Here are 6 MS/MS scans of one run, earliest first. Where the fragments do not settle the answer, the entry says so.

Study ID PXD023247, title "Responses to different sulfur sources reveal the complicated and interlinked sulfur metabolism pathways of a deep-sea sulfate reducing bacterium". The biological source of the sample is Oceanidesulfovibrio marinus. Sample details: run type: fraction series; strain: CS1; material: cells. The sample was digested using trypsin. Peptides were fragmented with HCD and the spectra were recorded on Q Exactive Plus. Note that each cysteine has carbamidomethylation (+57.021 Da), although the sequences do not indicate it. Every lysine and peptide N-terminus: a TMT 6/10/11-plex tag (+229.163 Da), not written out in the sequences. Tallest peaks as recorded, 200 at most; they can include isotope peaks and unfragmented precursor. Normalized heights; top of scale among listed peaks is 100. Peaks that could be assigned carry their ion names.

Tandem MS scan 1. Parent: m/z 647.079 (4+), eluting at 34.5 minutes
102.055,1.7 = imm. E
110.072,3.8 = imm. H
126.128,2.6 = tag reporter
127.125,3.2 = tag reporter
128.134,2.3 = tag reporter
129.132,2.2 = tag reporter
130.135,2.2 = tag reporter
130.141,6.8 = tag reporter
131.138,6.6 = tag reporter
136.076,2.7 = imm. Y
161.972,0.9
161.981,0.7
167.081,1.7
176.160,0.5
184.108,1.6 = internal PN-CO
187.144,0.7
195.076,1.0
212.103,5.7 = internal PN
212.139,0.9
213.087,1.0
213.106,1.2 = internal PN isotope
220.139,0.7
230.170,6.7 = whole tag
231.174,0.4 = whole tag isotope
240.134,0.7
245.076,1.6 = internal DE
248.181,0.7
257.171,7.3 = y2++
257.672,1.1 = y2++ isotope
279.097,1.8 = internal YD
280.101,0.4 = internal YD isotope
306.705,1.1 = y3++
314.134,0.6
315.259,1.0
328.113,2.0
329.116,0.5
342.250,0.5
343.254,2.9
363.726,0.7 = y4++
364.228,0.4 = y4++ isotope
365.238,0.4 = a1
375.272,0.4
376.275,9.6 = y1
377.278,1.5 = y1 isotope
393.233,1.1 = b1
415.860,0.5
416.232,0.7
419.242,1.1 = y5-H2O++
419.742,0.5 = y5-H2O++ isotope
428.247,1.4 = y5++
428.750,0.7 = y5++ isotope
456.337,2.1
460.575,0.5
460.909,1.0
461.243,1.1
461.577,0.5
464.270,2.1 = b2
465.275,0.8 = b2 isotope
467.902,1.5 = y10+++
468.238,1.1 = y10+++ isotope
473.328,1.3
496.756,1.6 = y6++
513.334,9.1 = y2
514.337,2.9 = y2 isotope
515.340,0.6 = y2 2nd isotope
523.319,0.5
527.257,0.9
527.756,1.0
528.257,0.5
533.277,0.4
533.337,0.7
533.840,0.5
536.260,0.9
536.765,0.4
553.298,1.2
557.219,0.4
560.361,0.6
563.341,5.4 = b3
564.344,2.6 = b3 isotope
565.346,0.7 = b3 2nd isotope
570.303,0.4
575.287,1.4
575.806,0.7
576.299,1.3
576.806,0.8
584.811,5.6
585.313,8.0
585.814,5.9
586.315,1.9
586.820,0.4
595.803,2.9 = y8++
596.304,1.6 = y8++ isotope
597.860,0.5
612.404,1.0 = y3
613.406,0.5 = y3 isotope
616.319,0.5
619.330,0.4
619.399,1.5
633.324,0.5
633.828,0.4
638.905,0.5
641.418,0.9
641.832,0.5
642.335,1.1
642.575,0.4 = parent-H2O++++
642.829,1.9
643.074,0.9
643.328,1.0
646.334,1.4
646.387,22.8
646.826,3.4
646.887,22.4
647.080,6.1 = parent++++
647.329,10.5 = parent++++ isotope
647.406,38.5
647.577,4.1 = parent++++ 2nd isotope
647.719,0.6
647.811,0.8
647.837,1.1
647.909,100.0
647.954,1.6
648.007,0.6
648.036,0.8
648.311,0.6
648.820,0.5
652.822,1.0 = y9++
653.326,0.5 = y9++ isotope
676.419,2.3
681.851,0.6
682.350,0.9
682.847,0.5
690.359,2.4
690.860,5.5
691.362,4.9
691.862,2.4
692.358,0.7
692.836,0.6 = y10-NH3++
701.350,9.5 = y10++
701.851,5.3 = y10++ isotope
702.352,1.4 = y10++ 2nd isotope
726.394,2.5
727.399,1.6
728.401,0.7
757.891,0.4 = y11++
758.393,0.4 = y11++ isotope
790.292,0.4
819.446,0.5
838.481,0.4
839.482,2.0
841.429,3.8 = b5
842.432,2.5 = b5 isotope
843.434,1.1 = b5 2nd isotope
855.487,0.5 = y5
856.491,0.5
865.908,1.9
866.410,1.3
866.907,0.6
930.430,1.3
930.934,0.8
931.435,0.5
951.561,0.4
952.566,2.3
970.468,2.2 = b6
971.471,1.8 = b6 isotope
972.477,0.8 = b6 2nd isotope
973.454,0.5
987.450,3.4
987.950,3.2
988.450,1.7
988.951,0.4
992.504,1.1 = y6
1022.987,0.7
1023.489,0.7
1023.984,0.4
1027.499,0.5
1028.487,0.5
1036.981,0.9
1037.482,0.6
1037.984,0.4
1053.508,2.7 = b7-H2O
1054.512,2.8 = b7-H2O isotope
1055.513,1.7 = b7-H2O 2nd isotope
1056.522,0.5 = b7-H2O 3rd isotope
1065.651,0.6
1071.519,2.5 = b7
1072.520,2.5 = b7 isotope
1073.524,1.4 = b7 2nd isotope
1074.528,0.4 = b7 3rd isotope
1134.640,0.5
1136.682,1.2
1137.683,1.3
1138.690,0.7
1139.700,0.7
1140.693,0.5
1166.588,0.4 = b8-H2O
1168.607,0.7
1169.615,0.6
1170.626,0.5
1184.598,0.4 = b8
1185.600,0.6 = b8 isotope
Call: YAVYDETIPNPTDENVHK with a sodium ion in place of a proton (+21.982 Da); the site is not settled
Assignment confidence: 0.90
Runners-up: nothing close

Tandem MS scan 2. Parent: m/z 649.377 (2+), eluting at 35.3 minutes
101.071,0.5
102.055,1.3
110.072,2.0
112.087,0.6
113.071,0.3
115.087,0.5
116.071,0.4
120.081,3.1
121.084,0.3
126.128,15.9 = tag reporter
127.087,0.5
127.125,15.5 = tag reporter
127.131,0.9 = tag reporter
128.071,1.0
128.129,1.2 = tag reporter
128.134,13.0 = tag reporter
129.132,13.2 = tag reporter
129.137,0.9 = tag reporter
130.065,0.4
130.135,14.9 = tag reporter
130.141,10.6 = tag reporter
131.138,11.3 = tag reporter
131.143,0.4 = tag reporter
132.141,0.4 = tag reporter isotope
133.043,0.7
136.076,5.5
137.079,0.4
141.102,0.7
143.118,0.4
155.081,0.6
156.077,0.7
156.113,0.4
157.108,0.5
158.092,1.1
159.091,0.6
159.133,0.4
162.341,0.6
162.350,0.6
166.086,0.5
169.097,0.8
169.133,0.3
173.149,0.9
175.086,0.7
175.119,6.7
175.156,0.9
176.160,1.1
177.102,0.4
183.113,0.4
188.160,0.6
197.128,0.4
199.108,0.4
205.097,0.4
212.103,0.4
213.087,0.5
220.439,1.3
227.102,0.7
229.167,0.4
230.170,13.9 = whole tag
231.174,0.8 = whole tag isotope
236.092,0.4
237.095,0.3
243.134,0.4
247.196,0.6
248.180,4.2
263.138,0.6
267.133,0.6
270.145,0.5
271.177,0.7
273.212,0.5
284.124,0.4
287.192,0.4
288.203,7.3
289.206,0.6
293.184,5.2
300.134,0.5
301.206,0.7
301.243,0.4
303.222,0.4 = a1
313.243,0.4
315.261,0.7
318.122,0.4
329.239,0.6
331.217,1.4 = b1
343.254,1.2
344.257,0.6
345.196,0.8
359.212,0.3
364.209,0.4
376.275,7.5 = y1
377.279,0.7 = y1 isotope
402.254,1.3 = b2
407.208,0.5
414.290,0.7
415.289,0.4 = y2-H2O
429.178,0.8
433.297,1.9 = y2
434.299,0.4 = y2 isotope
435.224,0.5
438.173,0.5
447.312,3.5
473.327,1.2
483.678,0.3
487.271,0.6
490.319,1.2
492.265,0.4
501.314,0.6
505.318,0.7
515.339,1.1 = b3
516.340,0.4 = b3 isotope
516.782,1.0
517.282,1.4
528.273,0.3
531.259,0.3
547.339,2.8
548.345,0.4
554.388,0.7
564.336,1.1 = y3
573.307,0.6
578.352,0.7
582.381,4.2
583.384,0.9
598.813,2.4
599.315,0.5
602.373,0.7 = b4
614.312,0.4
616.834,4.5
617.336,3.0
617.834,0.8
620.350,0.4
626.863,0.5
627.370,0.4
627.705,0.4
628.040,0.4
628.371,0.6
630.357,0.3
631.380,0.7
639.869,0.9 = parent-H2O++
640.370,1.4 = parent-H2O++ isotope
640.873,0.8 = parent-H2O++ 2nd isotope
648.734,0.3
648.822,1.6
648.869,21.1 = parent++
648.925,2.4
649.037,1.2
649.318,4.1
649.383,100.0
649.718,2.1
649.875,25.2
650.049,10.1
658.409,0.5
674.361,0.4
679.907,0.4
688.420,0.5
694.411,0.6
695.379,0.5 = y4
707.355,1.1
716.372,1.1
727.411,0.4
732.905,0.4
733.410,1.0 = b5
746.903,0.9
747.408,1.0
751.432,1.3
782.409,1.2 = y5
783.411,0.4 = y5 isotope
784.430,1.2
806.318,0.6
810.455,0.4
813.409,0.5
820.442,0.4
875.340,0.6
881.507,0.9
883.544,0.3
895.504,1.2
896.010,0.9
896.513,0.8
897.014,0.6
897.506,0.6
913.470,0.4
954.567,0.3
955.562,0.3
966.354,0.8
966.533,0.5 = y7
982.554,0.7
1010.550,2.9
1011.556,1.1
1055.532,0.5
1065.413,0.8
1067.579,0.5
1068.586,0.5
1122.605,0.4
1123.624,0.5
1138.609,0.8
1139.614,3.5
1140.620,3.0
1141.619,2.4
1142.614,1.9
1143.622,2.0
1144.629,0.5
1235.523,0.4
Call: TALSMMGK as its M+1 isotope
Assignment confidence: 0.90
Runners-up: nothing close

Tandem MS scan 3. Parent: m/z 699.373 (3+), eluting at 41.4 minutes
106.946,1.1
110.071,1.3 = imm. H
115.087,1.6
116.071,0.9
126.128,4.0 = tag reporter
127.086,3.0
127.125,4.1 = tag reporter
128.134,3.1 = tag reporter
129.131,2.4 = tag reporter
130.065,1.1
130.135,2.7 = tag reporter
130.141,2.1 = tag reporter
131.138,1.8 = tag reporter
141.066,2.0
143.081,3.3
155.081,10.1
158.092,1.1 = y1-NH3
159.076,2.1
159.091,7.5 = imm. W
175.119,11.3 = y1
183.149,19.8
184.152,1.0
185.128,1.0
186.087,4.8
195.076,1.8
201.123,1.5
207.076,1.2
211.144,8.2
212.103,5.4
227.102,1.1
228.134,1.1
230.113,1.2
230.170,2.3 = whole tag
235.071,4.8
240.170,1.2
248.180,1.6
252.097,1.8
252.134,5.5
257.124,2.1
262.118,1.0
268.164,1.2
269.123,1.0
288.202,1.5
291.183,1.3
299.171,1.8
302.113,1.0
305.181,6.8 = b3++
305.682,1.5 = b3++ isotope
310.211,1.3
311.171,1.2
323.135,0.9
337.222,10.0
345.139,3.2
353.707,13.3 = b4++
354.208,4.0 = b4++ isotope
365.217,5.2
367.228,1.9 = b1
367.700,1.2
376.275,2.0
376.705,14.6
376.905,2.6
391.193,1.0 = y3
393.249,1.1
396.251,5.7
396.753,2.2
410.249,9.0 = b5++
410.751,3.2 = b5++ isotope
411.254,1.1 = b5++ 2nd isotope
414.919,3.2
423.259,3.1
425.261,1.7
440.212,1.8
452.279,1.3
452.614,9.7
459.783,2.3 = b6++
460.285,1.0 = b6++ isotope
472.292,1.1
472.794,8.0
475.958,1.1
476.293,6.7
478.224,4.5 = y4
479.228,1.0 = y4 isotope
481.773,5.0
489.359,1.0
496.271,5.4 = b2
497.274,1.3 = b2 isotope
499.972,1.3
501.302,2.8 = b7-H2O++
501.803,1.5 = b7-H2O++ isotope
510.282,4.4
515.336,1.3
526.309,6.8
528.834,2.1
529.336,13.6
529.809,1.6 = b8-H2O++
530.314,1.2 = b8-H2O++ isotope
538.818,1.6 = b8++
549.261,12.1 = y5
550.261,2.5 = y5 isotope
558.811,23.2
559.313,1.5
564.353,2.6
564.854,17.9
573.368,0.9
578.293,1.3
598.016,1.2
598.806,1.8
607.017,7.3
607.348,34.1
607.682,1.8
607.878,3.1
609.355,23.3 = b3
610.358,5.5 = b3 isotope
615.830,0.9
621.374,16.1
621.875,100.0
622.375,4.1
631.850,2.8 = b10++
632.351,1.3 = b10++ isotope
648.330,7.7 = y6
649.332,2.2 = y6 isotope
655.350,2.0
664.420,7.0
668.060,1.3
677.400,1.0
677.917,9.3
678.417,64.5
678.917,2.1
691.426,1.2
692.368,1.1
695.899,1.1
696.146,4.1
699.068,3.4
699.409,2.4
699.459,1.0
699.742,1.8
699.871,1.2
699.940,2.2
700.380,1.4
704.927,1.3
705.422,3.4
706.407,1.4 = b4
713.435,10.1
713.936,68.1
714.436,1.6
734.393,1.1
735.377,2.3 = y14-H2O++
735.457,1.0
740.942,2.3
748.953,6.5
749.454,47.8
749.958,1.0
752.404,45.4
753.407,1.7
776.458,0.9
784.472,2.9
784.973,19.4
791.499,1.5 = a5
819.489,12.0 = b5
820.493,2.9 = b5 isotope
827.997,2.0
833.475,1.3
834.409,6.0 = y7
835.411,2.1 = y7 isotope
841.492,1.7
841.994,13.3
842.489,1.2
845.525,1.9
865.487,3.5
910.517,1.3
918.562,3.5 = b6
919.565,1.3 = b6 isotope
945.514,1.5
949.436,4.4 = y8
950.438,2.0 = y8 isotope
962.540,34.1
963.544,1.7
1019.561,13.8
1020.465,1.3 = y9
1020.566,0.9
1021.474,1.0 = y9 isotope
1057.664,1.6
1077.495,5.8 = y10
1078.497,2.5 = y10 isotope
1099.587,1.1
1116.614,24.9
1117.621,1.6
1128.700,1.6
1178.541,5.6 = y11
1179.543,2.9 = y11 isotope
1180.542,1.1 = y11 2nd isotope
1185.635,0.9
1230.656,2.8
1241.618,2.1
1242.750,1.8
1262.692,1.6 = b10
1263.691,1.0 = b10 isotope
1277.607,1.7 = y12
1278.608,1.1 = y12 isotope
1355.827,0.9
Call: HELPIVTGADWVASTDR
Assignment confidence: 0.99
Runners-up: nothing close

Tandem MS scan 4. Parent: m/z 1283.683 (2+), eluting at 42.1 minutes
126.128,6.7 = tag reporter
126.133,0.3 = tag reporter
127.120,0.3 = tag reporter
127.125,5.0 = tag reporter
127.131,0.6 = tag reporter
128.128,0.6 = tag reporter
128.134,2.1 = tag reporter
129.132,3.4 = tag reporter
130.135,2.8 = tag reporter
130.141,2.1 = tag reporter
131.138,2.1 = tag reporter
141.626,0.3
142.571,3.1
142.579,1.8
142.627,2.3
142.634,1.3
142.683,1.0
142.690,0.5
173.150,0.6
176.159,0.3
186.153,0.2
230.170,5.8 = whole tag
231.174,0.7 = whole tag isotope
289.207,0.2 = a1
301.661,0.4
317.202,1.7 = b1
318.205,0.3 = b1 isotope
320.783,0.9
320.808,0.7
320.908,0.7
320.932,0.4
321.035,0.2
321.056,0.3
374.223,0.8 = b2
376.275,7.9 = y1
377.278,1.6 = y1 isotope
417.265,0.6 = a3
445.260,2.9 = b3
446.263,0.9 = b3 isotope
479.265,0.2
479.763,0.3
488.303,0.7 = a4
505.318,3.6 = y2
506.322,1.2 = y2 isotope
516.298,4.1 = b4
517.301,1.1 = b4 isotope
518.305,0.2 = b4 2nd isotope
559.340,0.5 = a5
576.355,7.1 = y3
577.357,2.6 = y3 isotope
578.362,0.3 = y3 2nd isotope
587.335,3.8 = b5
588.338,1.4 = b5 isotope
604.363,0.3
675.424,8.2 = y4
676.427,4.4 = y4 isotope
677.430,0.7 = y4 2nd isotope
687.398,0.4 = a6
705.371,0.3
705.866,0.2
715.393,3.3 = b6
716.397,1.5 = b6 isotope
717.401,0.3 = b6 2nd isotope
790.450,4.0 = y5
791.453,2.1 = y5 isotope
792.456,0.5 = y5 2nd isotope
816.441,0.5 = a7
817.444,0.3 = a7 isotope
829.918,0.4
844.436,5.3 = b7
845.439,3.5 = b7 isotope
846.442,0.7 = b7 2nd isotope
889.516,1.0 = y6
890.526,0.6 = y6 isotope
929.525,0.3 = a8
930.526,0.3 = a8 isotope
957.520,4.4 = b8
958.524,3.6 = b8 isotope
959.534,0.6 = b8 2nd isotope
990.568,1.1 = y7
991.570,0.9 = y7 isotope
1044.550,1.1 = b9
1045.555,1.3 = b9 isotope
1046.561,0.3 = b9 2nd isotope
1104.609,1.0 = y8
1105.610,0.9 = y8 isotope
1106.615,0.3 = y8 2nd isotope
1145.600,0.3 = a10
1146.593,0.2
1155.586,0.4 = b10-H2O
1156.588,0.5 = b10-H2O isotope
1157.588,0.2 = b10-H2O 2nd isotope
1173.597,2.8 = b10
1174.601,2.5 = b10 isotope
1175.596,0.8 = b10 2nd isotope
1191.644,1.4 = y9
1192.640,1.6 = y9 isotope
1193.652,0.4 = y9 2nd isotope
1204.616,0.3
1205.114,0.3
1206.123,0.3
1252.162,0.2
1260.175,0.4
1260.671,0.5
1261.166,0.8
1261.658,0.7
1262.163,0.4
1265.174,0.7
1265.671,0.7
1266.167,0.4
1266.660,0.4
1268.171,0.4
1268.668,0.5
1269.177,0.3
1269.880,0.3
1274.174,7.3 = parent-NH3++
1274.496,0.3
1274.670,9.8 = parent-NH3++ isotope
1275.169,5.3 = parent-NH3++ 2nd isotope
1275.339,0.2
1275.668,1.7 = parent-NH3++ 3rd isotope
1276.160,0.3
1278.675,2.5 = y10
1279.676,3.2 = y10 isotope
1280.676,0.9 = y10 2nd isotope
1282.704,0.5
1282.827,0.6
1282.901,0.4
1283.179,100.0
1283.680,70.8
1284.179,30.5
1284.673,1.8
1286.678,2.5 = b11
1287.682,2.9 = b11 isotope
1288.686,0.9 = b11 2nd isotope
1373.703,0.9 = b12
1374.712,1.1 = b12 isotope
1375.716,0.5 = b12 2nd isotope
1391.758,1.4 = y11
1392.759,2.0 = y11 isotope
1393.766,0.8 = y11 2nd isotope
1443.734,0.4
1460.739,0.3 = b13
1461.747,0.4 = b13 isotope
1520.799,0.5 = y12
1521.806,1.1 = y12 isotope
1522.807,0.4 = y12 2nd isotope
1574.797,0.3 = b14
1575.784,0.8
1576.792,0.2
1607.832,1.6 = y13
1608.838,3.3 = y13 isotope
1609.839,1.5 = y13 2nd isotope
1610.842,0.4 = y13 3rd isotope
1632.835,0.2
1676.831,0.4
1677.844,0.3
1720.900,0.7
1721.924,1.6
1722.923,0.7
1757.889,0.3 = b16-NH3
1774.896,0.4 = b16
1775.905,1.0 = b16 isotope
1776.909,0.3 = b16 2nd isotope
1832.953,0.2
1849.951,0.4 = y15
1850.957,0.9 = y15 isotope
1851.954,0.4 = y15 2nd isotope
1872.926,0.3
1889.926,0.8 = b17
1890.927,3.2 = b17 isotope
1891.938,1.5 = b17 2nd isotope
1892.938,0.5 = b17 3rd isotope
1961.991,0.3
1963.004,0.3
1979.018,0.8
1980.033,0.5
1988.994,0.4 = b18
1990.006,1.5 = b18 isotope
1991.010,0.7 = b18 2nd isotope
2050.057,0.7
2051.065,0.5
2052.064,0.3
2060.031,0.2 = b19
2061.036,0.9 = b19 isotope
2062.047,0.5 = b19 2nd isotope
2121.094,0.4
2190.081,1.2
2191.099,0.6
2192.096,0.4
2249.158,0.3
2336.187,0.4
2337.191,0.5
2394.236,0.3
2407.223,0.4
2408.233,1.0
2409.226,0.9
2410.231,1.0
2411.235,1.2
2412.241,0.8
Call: SGAAAQEISELSSNTVDVAEK as its M+2 isotope
Assignment confidence: 0.99
Runners-up: nothing close

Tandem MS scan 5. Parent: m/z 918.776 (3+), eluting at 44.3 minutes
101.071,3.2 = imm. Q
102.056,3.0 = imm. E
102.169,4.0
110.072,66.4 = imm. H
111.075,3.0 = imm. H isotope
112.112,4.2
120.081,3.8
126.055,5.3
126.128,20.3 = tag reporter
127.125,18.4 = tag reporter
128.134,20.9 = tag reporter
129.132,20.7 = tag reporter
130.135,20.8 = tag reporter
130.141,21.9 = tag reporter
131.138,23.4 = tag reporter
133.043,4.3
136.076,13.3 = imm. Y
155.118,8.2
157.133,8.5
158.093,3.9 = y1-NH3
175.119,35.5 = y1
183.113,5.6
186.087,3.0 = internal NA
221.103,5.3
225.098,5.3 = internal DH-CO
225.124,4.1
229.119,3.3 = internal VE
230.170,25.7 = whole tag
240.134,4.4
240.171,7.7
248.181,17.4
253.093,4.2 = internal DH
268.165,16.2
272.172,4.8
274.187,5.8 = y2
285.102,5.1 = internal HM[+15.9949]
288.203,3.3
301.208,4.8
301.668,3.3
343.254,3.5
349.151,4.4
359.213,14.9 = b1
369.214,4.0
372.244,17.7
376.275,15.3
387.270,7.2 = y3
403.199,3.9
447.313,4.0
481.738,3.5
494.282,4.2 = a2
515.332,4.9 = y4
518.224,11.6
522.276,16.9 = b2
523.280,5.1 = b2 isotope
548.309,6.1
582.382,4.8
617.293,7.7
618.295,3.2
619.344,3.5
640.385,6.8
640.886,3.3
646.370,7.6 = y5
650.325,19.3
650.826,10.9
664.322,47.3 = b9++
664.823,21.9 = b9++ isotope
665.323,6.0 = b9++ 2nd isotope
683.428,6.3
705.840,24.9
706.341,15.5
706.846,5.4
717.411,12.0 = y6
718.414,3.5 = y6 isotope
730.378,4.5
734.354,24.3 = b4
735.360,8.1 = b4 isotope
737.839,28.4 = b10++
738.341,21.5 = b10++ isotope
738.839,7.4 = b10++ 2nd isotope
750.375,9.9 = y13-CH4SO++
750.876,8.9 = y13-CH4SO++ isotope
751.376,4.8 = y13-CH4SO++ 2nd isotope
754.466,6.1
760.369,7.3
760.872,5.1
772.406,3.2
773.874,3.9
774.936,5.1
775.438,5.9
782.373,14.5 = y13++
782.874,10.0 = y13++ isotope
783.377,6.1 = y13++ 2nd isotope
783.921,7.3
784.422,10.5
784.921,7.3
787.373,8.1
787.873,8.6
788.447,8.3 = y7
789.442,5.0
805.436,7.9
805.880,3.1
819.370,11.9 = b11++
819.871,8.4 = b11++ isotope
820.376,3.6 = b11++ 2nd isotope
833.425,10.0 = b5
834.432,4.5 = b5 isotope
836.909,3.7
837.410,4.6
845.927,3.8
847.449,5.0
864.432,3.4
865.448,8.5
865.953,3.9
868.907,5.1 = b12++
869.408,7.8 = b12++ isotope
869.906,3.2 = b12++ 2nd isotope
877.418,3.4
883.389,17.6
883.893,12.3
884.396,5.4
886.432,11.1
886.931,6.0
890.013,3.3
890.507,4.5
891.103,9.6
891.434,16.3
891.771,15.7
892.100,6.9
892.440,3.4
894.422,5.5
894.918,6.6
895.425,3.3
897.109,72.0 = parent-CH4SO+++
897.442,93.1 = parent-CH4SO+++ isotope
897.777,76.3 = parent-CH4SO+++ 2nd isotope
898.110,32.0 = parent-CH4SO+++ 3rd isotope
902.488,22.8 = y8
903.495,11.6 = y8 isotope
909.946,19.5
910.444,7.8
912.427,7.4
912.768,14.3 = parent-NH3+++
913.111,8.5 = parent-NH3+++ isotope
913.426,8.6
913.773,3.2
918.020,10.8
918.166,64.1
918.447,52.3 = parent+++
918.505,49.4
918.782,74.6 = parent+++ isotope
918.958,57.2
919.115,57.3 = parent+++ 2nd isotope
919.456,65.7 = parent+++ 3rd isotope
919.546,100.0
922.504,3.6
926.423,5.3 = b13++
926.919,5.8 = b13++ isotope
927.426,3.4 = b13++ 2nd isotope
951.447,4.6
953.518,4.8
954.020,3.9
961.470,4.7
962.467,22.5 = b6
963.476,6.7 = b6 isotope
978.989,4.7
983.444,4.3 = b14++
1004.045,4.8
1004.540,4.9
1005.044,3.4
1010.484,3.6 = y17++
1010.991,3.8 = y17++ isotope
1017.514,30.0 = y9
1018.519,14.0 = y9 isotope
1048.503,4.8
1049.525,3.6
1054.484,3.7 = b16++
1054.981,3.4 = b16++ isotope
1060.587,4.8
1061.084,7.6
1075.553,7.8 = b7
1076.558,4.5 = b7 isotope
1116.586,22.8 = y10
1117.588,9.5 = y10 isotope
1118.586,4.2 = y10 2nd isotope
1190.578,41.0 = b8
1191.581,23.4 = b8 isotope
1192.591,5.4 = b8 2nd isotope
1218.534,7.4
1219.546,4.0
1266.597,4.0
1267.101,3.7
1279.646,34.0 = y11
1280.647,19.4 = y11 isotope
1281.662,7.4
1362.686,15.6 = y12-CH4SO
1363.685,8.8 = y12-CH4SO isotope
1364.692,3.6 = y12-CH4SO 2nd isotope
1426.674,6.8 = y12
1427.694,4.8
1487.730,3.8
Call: EYPDVELDHM[+15.9949]YVDNAAMQLVR as its M+1 isotope
Assignment confidence: 0.99
Runners-up: nothing close

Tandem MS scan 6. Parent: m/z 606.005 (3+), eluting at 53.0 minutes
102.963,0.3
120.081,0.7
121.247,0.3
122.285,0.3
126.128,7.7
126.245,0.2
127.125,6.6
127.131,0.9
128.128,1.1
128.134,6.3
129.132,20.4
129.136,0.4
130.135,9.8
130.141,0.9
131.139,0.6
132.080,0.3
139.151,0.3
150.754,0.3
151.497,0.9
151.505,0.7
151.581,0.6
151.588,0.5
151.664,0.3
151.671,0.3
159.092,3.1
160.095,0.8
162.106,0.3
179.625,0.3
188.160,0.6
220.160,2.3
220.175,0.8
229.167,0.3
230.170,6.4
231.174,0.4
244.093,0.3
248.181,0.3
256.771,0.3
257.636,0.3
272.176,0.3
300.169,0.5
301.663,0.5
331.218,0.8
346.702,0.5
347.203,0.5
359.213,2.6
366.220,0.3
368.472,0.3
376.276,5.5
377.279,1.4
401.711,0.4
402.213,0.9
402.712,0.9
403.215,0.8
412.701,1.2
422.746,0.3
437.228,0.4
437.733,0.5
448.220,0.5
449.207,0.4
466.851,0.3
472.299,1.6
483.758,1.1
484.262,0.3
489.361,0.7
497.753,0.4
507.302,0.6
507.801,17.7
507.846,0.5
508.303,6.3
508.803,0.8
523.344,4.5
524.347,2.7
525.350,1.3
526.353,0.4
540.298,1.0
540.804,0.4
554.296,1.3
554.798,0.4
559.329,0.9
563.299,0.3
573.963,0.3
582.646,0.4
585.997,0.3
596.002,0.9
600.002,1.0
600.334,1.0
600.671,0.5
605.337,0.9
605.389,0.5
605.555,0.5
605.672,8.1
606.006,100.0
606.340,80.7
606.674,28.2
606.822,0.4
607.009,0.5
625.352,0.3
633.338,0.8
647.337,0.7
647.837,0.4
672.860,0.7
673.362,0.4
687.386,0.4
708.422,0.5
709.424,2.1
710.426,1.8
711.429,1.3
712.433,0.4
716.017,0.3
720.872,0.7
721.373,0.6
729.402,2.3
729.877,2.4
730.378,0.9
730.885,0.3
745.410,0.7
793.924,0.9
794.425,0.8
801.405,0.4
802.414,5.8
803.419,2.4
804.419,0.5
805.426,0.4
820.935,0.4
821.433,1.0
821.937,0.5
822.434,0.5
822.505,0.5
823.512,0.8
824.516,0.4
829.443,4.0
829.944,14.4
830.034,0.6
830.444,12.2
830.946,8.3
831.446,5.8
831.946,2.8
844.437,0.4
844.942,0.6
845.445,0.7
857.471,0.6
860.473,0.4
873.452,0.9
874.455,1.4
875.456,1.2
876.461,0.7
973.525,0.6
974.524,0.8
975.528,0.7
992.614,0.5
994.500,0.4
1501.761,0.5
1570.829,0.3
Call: not identified